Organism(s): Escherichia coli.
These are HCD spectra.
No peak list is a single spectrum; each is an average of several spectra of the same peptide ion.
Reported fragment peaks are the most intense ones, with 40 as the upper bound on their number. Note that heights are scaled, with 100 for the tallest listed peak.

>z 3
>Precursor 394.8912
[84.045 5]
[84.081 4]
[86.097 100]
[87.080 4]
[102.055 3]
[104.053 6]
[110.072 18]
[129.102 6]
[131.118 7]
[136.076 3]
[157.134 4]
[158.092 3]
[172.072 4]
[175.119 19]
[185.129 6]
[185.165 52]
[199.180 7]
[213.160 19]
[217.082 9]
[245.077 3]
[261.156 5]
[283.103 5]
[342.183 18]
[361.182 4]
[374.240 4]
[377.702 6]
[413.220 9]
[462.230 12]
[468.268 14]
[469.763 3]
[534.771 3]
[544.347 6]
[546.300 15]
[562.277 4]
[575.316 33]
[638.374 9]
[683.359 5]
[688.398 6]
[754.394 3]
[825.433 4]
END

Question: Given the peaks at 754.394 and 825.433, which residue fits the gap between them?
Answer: Measured gap 71.039 versus residue mass 71.037: a match to alanine (A).

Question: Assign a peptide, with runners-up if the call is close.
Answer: VII(diox)AAHGNSLR
Estimated probability: 0.99

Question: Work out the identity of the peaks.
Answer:
86.097  Imm-L/I
110.072  Imm-H
158.092  y1-NH3
172.072  int. GN
175.119  y1
185.165  a2
213.160  b2
342.183  y6²⁺
377.702  y7²⁺
413.220  y8²⁺
546.300  y5
683.359  y6
754.394  y7
825.433  y8

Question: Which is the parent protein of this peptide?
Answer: 2,3-bisphosphoglycerate-dependent phosphoglycerate mutase (gpmA, P62707), residues 179 to 189.